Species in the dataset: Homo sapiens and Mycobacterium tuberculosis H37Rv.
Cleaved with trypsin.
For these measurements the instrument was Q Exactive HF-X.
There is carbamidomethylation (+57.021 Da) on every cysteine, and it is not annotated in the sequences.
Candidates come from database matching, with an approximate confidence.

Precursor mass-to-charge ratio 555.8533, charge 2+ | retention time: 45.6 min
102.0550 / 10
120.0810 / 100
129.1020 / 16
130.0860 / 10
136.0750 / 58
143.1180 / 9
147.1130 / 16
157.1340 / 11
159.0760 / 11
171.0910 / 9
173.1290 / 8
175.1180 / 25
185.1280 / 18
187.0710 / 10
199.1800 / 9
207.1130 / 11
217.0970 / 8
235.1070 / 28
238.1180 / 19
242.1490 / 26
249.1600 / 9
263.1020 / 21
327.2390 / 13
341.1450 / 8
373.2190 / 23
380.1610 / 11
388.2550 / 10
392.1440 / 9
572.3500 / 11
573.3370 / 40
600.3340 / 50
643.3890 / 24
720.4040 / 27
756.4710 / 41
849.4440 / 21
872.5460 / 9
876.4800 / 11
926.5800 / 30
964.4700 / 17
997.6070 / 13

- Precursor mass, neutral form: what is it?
  Computed: 1109.692 Da. Method: (m/z − 1.00728) × 2.

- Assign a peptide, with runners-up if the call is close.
  IAGILAVQAVR
Confidence: 0.99

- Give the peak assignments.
  175.1180: y1
572.3500: y5
643.3890: y6
756.4710: y7
926.5800: y9
997.6070: y10
185.1280: b2
242.1490: b3
157.1340: a2
Another precursor seems to contribute: FDEFSLPTR [z=2] - b2 263.1020, y3 373.2190, b3 392.1440, y5 573.3370, y6 720.4040, y7 849.4440, y8 964.4700